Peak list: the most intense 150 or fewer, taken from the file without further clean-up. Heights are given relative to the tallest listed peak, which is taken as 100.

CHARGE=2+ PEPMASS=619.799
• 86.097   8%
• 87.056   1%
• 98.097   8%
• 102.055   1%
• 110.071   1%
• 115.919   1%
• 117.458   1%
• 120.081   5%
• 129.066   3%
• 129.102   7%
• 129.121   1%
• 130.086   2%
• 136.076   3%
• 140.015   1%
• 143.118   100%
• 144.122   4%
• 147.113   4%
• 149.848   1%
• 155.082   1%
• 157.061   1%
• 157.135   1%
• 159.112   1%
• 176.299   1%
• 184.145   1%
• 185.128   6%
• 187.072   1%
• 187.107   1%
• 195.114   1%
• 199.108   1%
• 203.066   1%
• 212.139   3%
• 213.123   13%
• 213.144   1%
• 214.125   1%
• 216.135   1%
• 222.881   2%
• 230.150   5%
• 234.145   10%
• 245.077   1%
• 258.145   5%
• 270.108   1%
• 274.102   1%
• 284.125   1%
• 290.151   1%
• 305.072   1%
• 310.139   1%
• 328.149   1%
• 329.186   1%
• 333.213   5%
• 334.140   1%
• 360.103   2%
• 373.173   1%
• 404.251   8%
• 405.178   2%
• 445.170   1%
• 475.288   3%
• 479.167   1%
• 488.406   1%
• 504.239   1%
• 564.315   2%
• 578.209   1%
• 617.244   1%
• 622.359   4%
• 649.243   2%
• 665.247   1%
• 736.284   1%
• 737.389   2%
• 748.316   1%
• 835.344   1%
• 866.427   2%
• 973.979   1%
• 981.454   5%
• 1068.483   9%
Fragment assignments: 147.113 y1+ | 234.145 y2+ | 333.213 y3+ | 404.251 y4+ | 475.288 y5+ | 622.359 y6+ | 737.389 y7+ | 866.427 y8+ | 981.454 y9+ | 1068.483 y10+ | 258.145 b2+ | 373.173 b3+ | 617.244 b5+ | 835.344 b7+ | 129.102 y1-H2O+ | 130.086 y1-NH3+ | 216.135 y2-H2O+ | 143.118 a1+ | 230.150 a2+ | 159.112 int VS-CO | 187.107 int VS | 203.066 int SD | 245.077 int DE | 290.151 int FAA | 334.140 int DFA | 360.103 int DED | 405.178 int DFAA | 86.097 imm. L/I | 102.055 imm. E | 120.081 imm. F | 144.122 a1+ isotope
Peptide: [+57.0215]-LSDEDFAAVSK 85%
Share of listed intensity explained: 76%
Residues the ladder does not order: none

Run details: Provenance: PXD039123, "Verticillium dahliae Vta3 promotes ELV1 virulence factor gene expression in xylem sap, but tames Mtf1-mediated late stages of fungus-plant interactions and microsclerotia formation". The sample was prepared from Verticillium dahliae JR2. Digestion: trypsin. Instrument: Q Exactive HF. Fragment peaks have been charge-reduced to 1+ wherever their charge could be determined.